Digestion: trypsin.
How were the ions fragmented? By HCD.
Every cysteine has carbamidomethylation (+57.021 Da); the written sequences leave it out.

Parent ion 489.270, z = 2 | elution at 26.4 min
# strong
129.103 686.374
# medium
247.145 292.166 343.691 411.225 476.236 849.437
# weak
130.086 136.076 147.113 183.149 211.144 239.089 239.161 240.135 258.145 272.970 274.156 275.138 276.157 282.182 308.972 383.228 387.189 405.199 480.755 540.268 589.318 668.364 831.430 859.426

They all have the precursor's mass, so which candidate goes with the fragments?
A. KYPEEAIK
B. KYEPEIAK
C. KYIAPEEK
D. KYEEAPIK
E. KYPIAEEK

KYPIAEEK, choice E. The counts of b and y ions that match are 7 for A, 6 for B, 8 for C, 6 for D and 10 for E.

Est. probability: 0.99
Peak identities: 129.10: y1-H2O; 130.09: y1-NH3; 136.08: imm Y; 147.11: y1; 183.15: internal-PI-CO; 211.14: internal-PI; 258.15: y2-H2O; 274.16: b2-H2O; 275.14: b2-NH3; 276.16: y2; 282.18: internal-PIA; 292.17: b2; 343.69: y6^2; 387.19: y3-H2O; 405.20: y3; 411.23: internal-PIAE; 476.24: y4; 480.76: precursor-NH3^2; 540.27: internal-PIAEE; 589.32: y5; 668.36: y6-H2O; 686.37: y6; 831.43: b7; 849.44: y7